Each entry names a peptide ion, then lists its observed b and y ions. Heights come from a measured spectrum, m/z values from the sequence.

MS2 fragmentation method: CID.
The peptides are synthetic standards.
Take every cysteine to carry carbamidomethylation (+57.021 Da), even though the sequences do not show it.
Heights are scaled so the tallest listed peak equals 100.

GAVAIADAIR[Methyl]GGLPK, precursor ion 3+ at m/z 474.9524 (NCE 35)
228.134=11 (b3+)
244.166=2 (y2+)
299.171=11 (b4+)
321.208=2 (y6++)
377.750=3 (y7++)
412.255=14 (b5+)
413.269=7 (y8++)
483.293=2 (b6+)
506.301=52 (y10++)
562.843=64 (y11++)
598.320=100 (b7+)
647.896=17 (y13++)
669.357=1 (b8+)

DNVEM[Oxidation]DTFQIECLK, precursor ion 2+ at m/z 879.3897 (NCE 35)
260.197=2 (y2+)
329.146=9 (b3+)
420.228=42 (y3+)
458.188=8 (b4+)
549.270=100 (y4+)
605.224=13 (b5+)
650.799=1 (y10++)
662.354=52 (y5+)
715.321=20 (y11++)
720.250=10 (b6+)
764.855=37 (y12++)
790.413=58 (y6+)
821.298=23 (b7+)
937.481=44 (y7+)
968.367=24 (b8+)
1038.529=24 (y8+)
1096.425=28 (b9+)
1153.556=49 (y9+)
1209.509=65 (b10+)
1300.591=47 (y10+)
1338.552=33 (b11+)
1429.634=48 (y11+)
1498.583=7 (b12+)
1528.702=2 (y12+)
1611.667=19 (b13+)

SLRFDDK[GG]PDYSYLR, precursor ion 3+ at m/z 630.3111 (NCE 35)
201.123=1 (b2+)
288.203=2 (y2+)
357.224=9 (b3+)
451.266=11 (y3+)
457.224=100 (y7++)
488.746=71 (b7++)
504.293=3 (b4+)
537.272=4 (b8++)
538.298=32 (y4+)
578.293=80 (y8++)
594.786=22 (b9++)
619.320=19 (b5+)
676.318=12 (b10++)
693.320=1 (y10++)
701.362=34 (y5+)
719.833=5 (b11++)
734.347=37 (b6+)
766.854=3 (y11++)
801.365=2 (b12++)
816.389=14 (y6+)
844.905=8 (y12++)
857.907=4 (b13++)
913.441=77 (y7+)
976.485=39 (b7+)

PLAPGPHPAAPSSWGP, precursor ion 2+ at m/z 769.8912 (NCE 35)
282.181=7 (b3+)
359.171=5 (y3+)
384.214=2 (b8++)
436.255=2 (b5+)
446.203=3 (y4+)
533.235=2 (y5+)
547.293=5 (b12++)
590.809=4 (b13++)
629.304=33 (y13++)
630.288=43 (y6+)
664.823=32 (y14++)
670.367=55 (b7+)
683.849=46 (b14++)
701.325=14 (y7+)
712.359=100 (b15++)
721.365=23 (y15++)
838.457=10 (b9+)
869.415=24 (y9+)
909.494=53 (b10+)
1006.474=7 (y10+)
1093.579=10 (b12+)
1103.527=2 (y11+)
1160.548=3 (y12+)
1180.611=13 (b13+)
1257.601=32 (y13+)
1328.638=5 (y14+)
1366.690=9 (b14+)
1423.712=6 (b15+)

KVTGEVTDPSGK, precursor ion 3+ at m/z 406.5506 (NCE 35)
194.613=13 (y4++)
204.134=1 (y2+)
228.171=5 (b2+)
252.127=13 (y5++)
258.145=5 (b5++)
291.166=3 (y3+)
302.650=70 (y6++)
307.679=33 (b6++)
329.218=12 (b3+)
352.185=34 (y7++)
358.203=64 (b7++)
386.240=4 (b4+)
388.219=82 (y4+)
415.716=32 (b8++)
416.706=2 (y8++)
445.217=4 (y9++)
464.243=1 (b9++)
495.741=4 (y10++)
503.246=60 (y5+)
507.759=5 (b10++)
515.282=87 (b5+)
536.269=12 (b11++)
545.275=3 (y11++)
604.294=100 (y6+)
614.351=60 (b6+)
703.362=7 (y7+)
715.398=5 (b7+)
830.425=5 (b8+)

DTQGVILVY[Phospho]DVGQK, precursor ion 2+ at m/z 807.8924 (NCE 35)
275.171=2 (y2+)
332.193=3 (y3+)
345.140=2 (b3+)
402.162=7 (b4+)
431.261=2 (y4+)
444.697=1 (y7++)
501.230=13 (b5+)
546.288=9 (y5+)
557.781=1 (y9++)
607.315=1 (y10++)
614.314=18 (b6+)
635.826=2 (y11++)
699.855=6 (y12++)
727.398=21 (b7+)
750.379=8 (y13++)
789.318=100 (y6+)
826.467=14 (b8+)
888.386=23 (y7+)
1001.470=40 (y8+)
1069.497=6 (b9+)
1114.554=36 (y9+)
1213.623=2 (y10+)
1270.644=5 (y11+)
1283.592=7 (b11+)
1340.613=5 (b12+)
1468.672=3 (b13+)

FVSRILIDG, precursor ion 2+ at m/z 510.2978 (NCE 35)
191.066=29 (y2+)
247.144=22 (b2+)
304.150=28 (y3+)
358.726=5 (b6++)
415.268=19 (b7++)
417.234=6 (y4+)
436.764=2 (y8++)
472.782=89 (b8++)
490.277=7 (b4+)
530.318=2 (y5+)
603.361=11 (b5+)
686.420=2 (y6+)
716.445=77 (b6+)
773.452=62 (y7+)
829.529=100 (b7+)
872.520=2 (y8+)

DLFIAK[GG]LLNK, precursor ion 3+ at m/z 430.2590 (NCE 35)
147.113=1 (y1+)
229.118=10 (b2+)
261.156=4 (y2+)
365.235=5 (y5++)
374.240=25 (y3+)
376.187=5 (b3+)
400.753=10 (y6++)
401.727=10 (b6++)
457.295=14 (y7++)
458.269=2 (b7++)
487.324=4 (y4+)
489.271=3 (b4+)
514.811=2 (b8++)
530.829=100 (y8++)
560.308=2 (b5+)
587.371=3 (y9++)
800.499=1 (y6+)

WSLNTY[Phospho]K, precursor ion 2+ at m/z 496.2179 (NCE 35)
147.113=2 (y1+)
274.119=25 (b2+)
359.662=4 (y5++)
387.203=2 (b3+)
390.142=13 (y2+)
491.190=11 (y3+)
605.233=52 (y4+)
718.317=100 (y5+)
805.349=43 (y6+)
845.323=5 (b6+)

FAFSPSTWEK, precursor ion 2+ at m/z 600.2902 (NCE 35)
219.113=27 (b2+)
276.155=2 (y2+)
366.181=16 (b3+)
374.187=9 (y6++)
453.213=25 (b4+)
462.235=4 (y3+)
491.237=38 (y8++)
526.756=1 (y9++)
550.266=2 (b5+)
563.282=2 (y4+)
650.314=4 (y5+)
738.346=2 (b7+)
747.367=88 (y6+)
834.399=63 (y7+)
924.425=3 (b8+)
981.468=100 (y8+)
1052.505=5 (y9+)
1053.468=8 (b9+)

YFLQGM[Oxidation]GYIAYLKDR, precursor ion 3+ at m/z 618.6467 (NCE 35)
311.139=16 (b2+)
383.216=1 (y6++)
418.241=1 (y3+)
424.223=5 (b3+)
439.758=1 (y7++)
521.290=2 (y8++)
531.325=3 (y4+)
549.801=3 (y9++)
552.282=6 (b4+)
609.303=29 (b5+)
651.829=40 (y11++)
694.388=3 (y5+)
715.858=35 (y12++)
756.339=2 (b6+)
765.425=3 (y6+)
772.401=100 (y13++)
813.360=2 (b7+)
840.411=3 (b14++)
845.935=10 (y14++)
878.509=1 (y7+)
976.423=1 (b8+)
1089.507=2 (b9+)

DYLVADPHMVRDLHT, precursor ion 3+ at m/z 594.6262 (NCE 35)
279.098=21 (b2+)
370.208=3 (y3+)
392.182=27 (b3+)
491.250=13 (b4+)
504.756=1 (y8++)
553.282=27 (y9++)
562.287=3 (b5+)
610.796=7 (y10++)
646.314=60 (y11++)
677.314=3 (b6+)
695.848=61 (y12++)
706.835=3 (b12++)
752.390=100 (y13++)
831.906=2 (b14++)

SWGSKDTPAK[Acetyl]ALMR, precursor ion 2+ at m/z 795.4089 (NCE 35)
274.119=12 (b2+)
306.159=4 (y2+)
331.140=3 (b3+)
381.674=2 (b7++)
414.742=4 (y7++)
418.172=10 (b4+)
419.243=11 (y3+)
430.201=1 (b8++)
465.266=3 (y8++)
490.281=22 (y4+)
546.267=8 (b5+)
550.772=2 (b10++)
586.826=28 (y10++)
630.342=21 (y11++)
642.833=17 (b12++)
658.853=47 (y12++)
660.386=9 (y5+)
661.294=26 (b6+)
708.353=4 (b13++)
731.423=11 (y6+)
751.893=12 (y13++)
762.342=38 (b7+)
828.476=100 (y7+)
859.394=3 (b8+)
929.524=69 (y8+)
930.432=45 (b9+)
1044.551=96 (y9+)
1100.537=9 (b10+)
1171.574=7 (b11+)
1172.646=16 (y10+)
1259.678=3 (y11+)
1284.658=10 (b12+)
1316.699=10 (y12+)
1415.699=2 (b13+)

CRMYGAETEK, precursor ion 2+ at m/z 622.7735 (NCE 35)
276.155=10 (y2+)
289.145=2 (y5++)
317.139=8 (b2+)
370.154=3 (b6++)
377.203=44 (y3+)
399.187=1 (y7++)
434.676=5 (b7++)
448.180=6 (b3+)
464.708=2 (y8++)
485.199=4 (b8++)
506.246=10 (y4+)
542.758=5 (y9++)
549.721=9 (b9++)
577.283=58 (y5+)
611.243=27 (b4+)
634.304=10 (y6+)
668.264=10 (b5+)
739.301=28 (b6+)
797.368=12 (y7+)
868.344=100 (b7+)
928.408=19 (y8+)
969.392=39 (b8+)
1098.434=83 (b9+)